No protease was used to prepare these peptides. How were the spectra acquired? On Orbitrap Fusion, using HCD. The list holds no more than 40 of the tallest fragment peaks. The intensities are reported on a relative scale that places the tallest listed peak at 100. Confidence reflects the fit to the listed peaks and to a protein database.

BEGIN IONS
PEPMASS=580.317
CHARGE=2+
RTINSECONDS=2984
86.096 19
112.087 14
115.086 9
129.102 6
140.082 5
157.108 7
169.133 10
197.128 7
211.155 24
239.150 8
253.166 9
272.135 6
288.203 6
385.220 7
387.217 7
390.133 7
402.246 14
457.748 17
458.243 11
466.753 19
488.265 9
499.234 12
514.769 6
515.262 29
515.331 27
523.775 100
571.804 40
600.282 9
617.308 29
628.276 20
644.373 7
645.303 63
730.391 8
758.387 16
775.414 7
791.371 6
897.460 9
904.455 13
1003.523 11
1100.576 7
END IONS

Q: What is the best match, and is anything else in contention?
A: RVMEEIRNL
P(correct): 99%

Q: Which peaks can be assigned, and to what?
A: [(402.246, "y3"), (515.331, "y4"), (644.373, "y5"), (904.455, "y7"), (1003.523, "y8"), (387.217, "b3"), (645.303, "b5"), (758.387, "b6"), (457.748, "b7++"), (514.769, "b8++"), (385.220, "y3-NH3"), (239.150, "b2-NH3"), (499.234, "b4-NH3"), (628.276, "b5-NH3"), (897.460, "b7-NH3"), (617.308, "a5"), (730.391, "a6"), (571.804, "parent-NH3++"), (390.133, "internal-MEE"), (86.096, "immonium L/I"), (112.087, "immonium R-NH3")]

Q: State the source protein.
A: Nuclear transcription factor Y subunit gamma (NFYC, Q13952), residues 25 to 33.

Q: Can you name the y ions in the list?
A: y3, y4, y5, y7 and y8.

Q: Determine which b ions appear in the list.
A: b3, b5, b6, b7 and b8.

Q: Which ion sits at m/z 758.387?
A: That peak, m/z 758.387, is b6: the first 6 residues (RVMEEI), charge 1+.